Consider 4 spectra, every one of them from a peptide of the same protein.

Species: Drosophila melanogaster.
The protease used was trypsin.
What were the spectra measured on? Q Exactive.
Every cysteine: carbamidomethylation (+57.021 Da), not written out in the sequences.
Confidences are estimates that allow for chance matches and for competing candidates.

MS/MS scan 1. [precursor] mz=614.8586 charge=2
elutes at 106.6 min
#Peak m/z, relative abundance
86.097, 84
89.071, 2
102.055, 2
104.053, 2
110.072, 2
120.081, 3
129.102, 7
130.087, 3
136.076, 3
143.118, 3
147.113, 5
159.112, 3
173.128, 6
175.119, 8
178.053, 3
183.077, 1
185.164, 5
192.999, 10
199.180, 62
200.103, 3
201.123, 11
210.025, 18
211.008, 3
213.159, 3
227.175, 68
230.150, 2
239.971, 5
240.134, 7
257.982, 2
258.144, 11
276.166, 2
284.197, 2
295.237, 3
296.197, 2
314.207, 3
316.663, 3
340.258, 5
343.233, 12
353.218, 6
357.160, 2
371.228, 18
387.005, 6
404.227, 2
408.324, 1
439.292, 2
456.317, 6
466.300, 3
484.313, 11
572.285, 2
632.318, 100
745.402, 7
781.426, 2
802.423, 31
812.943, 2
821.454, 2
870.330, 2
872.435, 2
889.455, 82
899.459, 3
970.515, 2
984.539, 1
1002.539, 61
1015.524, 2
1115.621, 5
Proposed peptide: ILISGIPMQTR 99%
Peak assignments: 175.119 (y1), 276.166 (y2), 404.227 (y3), 632.318 (y5), 316.663 (y5++), 745.402 (y6), 802.423 (y7), 889.455 (y8), 1002.539 (y9), 1115.621 (y10), 227.175 (b2), 340.258 (b3), 484.313 (b5), 872.435 (y8-NH3), 466.300 (b5-H2O), 199.180 (a2), 456.317 (a5), 173.128 (internal IS-CO), 201.123 (internal IS), 240.134 (internal ISG-H2O), 258.144 (internal ISG), 296.197 (internal LIS-H2O), 314.207 (internal LIS), 357.160 (internal PMQ), 371.228 (internal LISG), 86.097 (imm L/I), 104.053 (imm M)

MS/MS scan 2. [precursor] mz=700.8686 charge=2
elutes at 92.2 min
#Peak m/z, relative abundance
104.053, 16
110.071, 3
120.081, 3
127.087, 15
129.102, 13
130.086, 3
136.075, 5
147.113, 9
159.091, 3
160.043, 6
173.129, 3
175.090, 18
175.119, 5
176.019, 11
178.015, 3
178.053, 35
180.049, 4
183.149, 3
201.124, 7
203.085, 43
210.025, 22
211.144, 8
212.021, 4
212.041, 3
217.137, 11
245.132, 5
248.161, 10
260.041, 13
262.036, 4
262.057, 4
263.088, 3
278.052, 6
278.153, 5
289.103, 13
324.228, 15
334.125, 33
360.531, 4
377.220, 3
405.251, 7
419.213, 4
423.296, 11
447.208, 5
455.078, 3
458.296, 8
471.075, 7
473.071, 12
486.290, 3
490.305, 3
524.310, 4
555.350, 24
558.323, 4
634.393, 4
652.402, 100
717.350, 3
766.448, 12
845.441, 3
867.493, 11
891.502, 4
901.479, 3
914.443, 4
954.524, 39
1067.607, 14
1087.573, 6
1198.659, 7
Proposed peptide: AMMLSTNPPPITK 99%
Peak assignments: 147.113 (y1), 248.161 (y2), 458.296 (y4), 555.350 (y5), 652.402 (y6), 766.448 (y7), 867.493 (y8), 954.524 (y9), 1067.607 (y10), 1198.659 (y11), 203.085 (b2), 334.125 (b3), 447.208 (b4), 129.102 (y1-H2O), 130.086 (y1-NH3), 634.393 (y6-H2O), 175.090 (a2), 419.213 (a4), 173.129 (internal LS-CO), 183.149 (internal PI-CO), 201.124 (internal LS), 211.144 (internal PI), 217.137 (internal ML-CO), 245.132 (internal ML), 263.088 (internal MM), 405.251 (internal PPPI), 104.053 (imm M)

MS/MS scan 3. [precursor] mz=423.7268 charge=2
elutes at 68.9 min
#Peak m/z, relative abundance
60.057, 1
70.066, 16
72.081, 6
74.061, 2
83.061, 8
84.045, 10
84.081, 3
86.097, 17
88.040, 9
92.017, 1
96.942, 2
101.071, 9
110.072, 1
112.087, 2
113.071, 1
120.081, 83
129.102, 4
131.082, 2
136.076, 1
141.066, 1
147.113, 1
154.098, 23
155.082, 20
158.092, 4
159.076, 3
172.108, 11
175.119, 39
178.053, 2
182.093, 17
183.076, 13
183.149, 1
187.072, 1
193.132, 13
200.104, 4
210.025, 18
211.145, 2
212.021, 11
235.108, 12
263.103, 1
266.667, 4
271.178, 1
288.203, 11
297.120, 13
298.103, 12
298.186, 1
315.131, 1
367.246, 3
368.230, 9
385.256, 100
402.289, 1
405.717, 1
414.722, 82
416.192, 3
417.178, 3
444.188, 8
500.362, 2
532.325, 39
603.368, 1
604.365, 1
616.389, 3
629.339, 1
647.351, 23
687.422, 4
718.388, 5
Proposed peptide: QADFPLR 99%
Peak assignments: 175.119 (y1), 288.203 (y2), 385.256 (y3), 532.325 (y4), 266.667 (y4++), 647.351 (y5), 718.388 (y6), 200.104 (b2), 315.131 (b3), 158.092 (y1-NH3), 271.178 (y2-NH3), 367.246 (y3-H2O), 368.230 (y3-NH3), 629.339 (y5-H2O), 182.093 (b2-H2O), 183.076 (b2-NH3), 297.120 (b3-H2O), 298.103 (b3-NH3), 444.188 (b4-H2O), 101.071 (a1), 172.108 (a2), 414.722 (p-H2O++), 159.076 (internal AD-CO), 183.149 (internal PL-CO), 187.072 (internal AD), 211.145 (internal PL), 235.108 (internal DF-CO), 263.103 (internal DF), 70.066 (imm P), 84.045 (imm Q-NH3), 86.097 (imm L/I), 88.040 (imm D), 112.087 (imm R-NH3), 120.081 (imm F)

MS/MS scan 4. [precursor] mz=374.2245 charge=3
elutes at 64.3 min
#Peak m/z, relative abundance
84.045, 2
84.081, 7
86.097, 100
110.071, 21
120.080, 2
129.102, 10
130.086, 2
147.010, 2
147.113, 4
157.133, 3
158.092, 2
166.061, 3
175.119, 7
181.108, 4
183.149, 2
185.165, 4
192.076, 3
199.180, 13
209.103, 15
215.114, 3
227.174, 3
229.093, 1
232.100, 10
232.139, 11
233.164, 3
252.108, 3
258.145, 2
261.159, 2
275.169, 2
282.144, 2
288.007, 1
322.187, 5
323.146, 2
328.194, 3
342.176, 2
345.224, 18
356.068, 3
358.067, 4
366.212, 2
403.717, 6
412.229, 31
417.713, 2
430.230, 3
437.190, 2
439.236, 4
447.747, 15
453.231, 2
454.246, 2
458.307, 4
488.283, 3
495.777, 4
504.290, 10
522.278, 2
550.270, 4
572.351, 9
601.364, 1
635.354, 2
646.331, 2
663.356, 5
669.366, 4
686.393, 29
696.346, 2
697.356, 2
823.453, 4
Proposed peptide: ILAHNNLIGR 99%
Peak assignments: 175.119 (y1), 232.139 (y2), 345.224 (y3), 458.307 (y4), 572.351 (y5), 686.393 (y6), 823.453 (y7), 412.229 (y7++), 447.747 (y8++), 504.290 (y9++), 227.174 (b2), 663.356 (b6), 158.092 (y1-NH3), 215.114 (y2-NH3), 328.194 (y3-NH3), 669.366 (y6-NH3), 403.717 (y7-NH3++), 439.236 (y8-NH3++), 495.777 (y9-NH3++), 646.331 (b6-NH3), 199.180 (a2), 181.108 (internal AH-CO), 209.103 (internal AH), 229.093 (internal NN), 252.108 (internal HN), 322.187 (internal LAH), 323.146 (internal AHN), 342.176 (internal NNL), 437.190 (internal AHNN), 86.097 (imm L/I), 110.071 (imm H)

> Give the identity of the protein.
IGF-II mRNA-binding protein, isoform L (Imp, M9NF14).

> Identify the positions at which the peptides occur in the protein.
ILISGIPMQTR (44-54), QADFPLR (140-146), ILAHNNLIGR (234-243), AMMLSTNPPPITK (524-536).

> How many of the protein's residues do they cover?
Sequence coverage: 41/638 residues, 6%.